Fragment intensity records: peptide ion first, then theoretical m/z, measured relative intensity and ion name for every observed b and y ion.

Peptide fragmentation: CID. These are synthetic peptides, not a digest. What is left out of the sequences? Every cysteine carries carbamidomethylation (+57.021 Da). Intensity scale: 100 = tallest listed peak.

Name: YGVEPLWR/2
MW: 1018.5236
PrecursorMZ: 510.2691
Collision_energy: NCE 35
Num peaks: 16
175.119 2 y1
221.092 18 b2
286.171 5 y4²⁺
320.160 17 b3
361.198 4 y2
400.227 8 y6²⁺
428.737 1 y7²⁺
449.203 42 b4
474.282 2 y3
546.256 1 b5
571.335 100 y4
659.340 2 b6
700.378 63 y5
799.446 17 y6
845.419 4 b7
856.468 13 y7

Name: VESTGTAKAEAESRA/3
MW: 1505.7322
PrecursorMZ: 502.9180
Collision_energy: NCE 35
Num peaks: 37
229.118 23 b2
231.619 1 y4²⁺
246.156 1 y2
267.138 1 y5²⁺
316.150 3 b3
331.659 1 y6²⁺
333.188 4 y3
367.177 1 y7²⁺
387.703 1 b8²⁺
417.198 3 b4
423.222 1 b9²⁺
431.225 2 y8²⁺
462.231 4 y4
466.743 4 y9²⁺
474.219 1 b5
487.743 2 b10²⁺
517.267 8 y10²⁺
523.262 1 b11²⁺
533.268 7 y5
545.778 33 y11²⁺
575.267 1 b6
587.783 2 b12²⁺
596.302 14 y12²⁺
631.299 25 b13²⁺
639.818 100 y13²⁺
646.304 1 b7
662.310 2 y6
704.339 20 y14²⁺
709.350 1 b14²⁺
733.348 2 y7
774.399 1 b8
845.436 1 b9
861.442 1 y8
932.480 1 y9
974.479 1 b10
1033.527 1 y10
1045.516 1 b11

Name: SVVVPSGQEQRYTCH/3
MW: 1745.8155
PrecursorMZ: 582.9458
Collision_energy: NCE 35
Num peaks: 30
187.108 12 b2
209.081 1 y3²⁺
286.176 28 b3
290.613 1 y4²⁺
316.107 1 y2
368.663 1 y5²⁺
385.245 22 b4
417.155 1 y3
432.693 1 y6²⁺
482.297 1 b5
561.243 1 y8²⁺
569.329 1 b6
589.754 1 y9²⁺
626.351 1 b7
665.841 1 b12²⁺
716.365 1 b13²⁺
731.331 51 y12²⁺
736.320 1 y5
754.409 1 b8
780.865 100 y13²⁺
796.380 2 b14²⁺
830.399 1 y14²⁺
864.378 1 y6
883.452 1 b9
993.421 1 y7
1011.511 1 b10
1121.479 1 y8
1178.501 1 y9
1362.586 1 y11
1431.723 1 b13

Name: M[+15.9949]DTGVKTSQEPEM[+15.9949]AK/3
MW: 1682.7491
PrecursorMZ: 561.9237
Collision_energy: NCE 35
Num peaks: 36
183.096 1 y3²⁺
218.150 3 y2
263.070 62 b2
296.144 20 y5²⁺
360.665 1 y6²⁺
364.117 12 b3
365.185 5 y3
375.179 1 b7²⁺
418.695 3 b8²⁺
421.139 3 b4
424.695 3 y7²⁺
468.211 7 y8²⁺
482.724 7 b9²⁺
494.228 3 y4
520.207 21 b5
547.245 20 b10²⁺
582.782 25 y10²⁺
591.281 79 y5
595.772 1 b11²⁺
632.316 6 y11²⁺
648.302 2 b6
660.827 88 y12²⁺
711.351 100 y13²⁺
720.323 20 y6
733.811 1 b13²⁺
749.350 2 b7
768.864 28 y14²⁺
769.329 28 b14²⁺
836.382 3 b8
848.382 7 y7
935.414 2 y8
964.440 3 b9
1036.462 2 y9
1093.483 4 b10
1164.557 1 y10
1319.578 1 b12

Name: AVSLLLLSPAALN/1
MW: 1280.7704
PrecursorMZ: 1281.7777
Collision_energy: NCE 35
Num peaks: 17
388.219 1 y4
484.313 1 b5
485.272 20 y5
572.304 24 y6
597.397 5 b6
685.388 6 y7
710.481 10 b7
797.513 23 b8
798.472 9 y8
894.566 3 b9
911.556 4 y9
965.603 16 b10
1024.640 1 y10
1036.640 69 b11
1111.672 2 y11
1149.724 100 b12
1210.741 1 y12

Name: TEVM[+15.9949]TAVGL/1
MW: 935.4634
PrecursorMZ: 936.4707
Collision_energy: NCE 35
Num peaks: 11
288.192 1 y3
330.166 1 b3
359.229 1 y4
460.277 2 y5
477.201 5 b4
578.249 4 b5
607.312 4 y6
649.286 32 b6
706.380 6 y7
748.355 100 b7
805.376 17 b8

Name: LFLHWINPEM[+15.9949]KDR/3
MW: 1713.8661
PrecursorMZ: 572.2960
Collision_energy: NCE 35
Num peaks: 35
175.119 7 y1
209.624 1 y3²⁺
261.160 29 b2
283.142 10 y4²⁺
290.146 4 y2
347.663 1 y5²⁺
349.195 1 b5²⁺
374.244 6 b3
396.189 51 y6²⁺
405.737 1 b6²⁺
418.241 8 y3
453.211 12 y7²⁺
462.758 11 b7²⁺
509.753 22 y8²⁺
511.285 24 b8²⁺
511.303 24 b4
565.276 22 y4
602.793 67 y9²⁺
671.322 100 y10²⁺
694.319 6 y5
697.382 20 b5
713.371 1 b11²⁺
727.864 100 y11²⁺
770.884 30 b12²⁺
791.372 22 y6
801.398 21 y12²⁺
810.466 14 b6
905.415 8 y7
924.509 29 b7
1018.499 3 y8
1021.562 1 b8
1150.604 3 b9
1204.578 2 y9
1297.640 1 b10
1341.637 1 y10

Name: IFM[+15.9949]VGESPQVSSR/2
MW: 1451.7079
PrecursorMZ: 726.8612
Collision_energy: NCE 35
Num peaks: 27
261.160 2 b2
262.151 4 y2
337.185 1 y6²⁺
349.183 33 y3
408.195 34 b3
445.222 1 y8²⁺
448.251 10 y4
473.733 1 y9²⁺
507.264 26 b4
523.267 1 y10²⁺
564.285 18 b5
576.310 6 y5
596.785 58 y11²⁺
670.319 16 y12²⁺
673.363 86 y6
693.328 42 b6
760.395 74 y7
780.360 36 b7
877.412 2 b8
889.437 38 y8
946.459 100 y9
1005.471 8 b9
1045.527 58 y10
1104.539 38 b10
1191.571 7 b11
1192.563 11 y11
1278.604 2 b12

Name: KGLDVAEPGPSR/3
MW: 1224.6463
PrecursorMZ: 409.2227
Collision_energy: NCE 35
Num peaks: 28
150.108 1 b3²⁺
175.119 1 y1
180.106 1 y3²⁺
186.124 1 b2
208.616 1 y4²⁺
257.143 100 y5²⁺
257.155 100 b5²⁺
262.151 1 y2
292.674 12 b6²⁺
299.208 1 b3
321.664 4 y6²⁺
357.182 45 y7²⁺
357.195 45 b7²⁺
359.204 6 y3
414.235 1 b4
416.225 5 y4
434.232 5 b9²⁺
464.230 1 y9²⁺
513.278 50 y5
513.303 50 b5
520.772 2 y10²⁺
526.275 1 b11²⁺
549.283 1 y11²⁺
584.340 14 b6
642.321 1 y6
713.358 40 y7
713.383 40 b7
867.457 1 b9

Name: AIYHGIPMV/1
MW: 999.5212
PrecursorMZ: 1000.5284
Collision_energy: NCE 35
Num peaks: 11
346.180 1 y3
348.192 1 b3
459.264 1 y4
485.251 5 b4
516.285 1 y5
542.272 27 b5
653.344 4 y6
655.356 100 b6
752.409 2 b7
816.407 3 y7
883.449 11 b8

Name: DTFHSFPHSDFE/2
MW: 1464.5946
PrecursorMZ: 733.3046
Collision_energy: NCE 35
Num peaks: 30
217.082 1 b2
295.129 13 y2
364.150 1 b3
366.153 1 y6²⁺
368.158 1 b6²⁺
410.156 2 y3
416.685 1 b7²⁺
483.204 2 y8²⁺
485.214 10 b8²⁺
497.188 8 y4
501.209 19 b4
528.730 15 b9²⁺
551.733 28 y9²⁺
586.244 100 b10²⁺
588.241 19 b5
625.267 20 y10²⁺
634.247 15 y5
659.778 69 b11²⁺
675.791 23 y11²⁺
731.299 1 y6
735.310 4 b6
832.362 6 b7
878.368 18 y7
965.400 40 y8
969.421 31 b8
1056.453 7 b9
1102.459 14 y9
1171.480 11 b10
1249.527 2 y10
1318.549 2 b11